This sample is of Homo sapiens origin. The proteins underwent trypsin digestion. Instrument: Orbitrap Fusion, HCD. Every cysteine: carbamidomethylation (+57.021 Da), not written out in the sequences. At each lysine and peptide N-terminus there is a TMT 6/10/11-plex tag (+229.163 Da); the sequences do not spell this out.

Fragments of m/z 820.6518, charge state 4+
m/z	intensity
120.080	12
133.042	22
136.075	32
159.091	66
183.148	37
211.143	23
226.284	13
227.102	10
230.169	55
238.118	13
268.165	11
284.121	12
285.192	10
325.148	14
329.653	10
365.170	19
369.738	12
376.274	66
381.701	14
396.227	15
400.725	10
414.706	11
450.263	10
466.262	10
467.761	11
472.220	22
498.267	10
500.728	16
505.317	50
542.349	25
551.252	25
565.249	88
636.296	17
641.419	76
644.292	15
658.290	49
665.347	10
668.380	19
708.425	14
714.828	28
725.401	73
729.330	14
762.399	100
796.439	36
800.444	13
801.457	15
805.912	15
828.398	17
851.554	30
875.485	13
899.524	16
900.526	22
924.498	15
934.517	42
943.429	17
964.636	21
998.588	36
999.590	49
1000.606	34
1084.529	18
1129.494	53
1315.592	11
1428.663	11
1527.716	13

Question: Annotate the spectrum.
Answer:
376.274 y1 +K
505.317 y2 +E
668.380 y3 +Y
725.401 y4 +G
796.439 y5 +A
924.498 y6 +Q
1084.529 y7 +C
498.267 b2 +MH
658.290 b3 +C
329.653 b3^2+
729.330 b4 +A
365.170 b4^2+
828.398 b5 +V
414.706 b5^2+
943.429 b6 +D
472.220 b6^2+
500.728 b7^2+ +G
1129.494 b8 +E
565.249 b8^2+
1428.663 b10 +WL
714.828 b10^2+
1527.716 b11 +V
183.148 int. PI-CO
211.143 int. PI
268.165 int. PIG
133.042 imm(C(cam))
136.075 imm(Y)
159.091 imm(W)
230.169 whole tag

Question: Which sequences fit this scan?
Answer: {"MHCAVDGEWLVPIGQCLCQAGYEK": 0.99}

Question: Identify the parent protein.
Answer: Ephrin type-A receptor 2 (EPHA2, P29317), residues 245 to 268.

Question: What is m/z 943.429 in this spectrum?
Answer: The identity of the m/z 943.429 peak is b6: the first 6 residues (MHCAVD), charge 1+.

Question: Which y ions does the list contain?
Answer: y1, y2, y3, y4, y5, y6 and y7.